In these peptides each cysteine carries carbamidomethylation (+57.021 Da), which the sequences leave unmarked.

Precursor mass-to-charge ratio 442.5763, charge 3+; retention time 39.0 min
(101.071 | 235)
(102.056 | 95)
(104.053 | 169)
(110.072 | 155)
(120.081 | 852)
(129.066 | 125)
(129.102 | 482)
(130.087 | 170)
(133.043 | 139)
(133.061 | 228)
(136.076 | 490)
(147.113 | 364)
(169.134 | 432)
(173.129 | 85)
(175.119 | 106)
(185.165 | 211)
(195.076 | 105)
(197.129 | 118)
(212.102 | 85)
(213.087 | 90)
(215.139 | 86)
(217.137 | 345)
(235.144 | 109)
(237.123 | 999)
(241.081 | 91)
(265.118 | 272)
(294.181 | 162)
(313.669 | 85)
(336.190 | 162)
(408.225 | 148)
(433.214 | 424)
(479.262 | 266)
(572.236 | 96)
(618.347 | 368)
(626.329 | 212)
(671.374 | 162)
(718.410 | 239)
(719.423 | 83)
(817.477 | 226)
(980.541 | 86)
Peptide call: IMTYVTNDKIK
Estimated probability: 90%
Backbone bonds with an ion: 4 of 10; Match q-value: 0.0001; Protein match: Thioredoxin (GL50803_00104250, A8B4C4); Position in protein: 56-66; Neutral mass: 1324.707 Da; Order not fixed by the main ion series: I1-T3, T6-I10
Peak assignments: 147.113 y1, 718.410 y6, 817.477 y7, 980.541 y8, 129.102 y1-H2O, 130.087 y1-NH3, 217.137 a2, 104.053 Imm-M, 136.076 Imm-Y

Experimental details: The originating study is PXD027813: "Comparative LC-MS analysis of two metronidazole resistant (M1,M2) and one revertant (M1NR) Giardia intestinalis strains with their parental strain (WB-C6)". Source organism: Giardia lamblia ATCC 50803. Sample conditions: material: trophozoite cells; medium: TYI-S-33; strain: WB-C6; genotype: parental, metronidazole sensitive. Protein cleavage by trypsin. The mass spectrometer used was Q Exactive Plus, with HCD as the fragmentation method.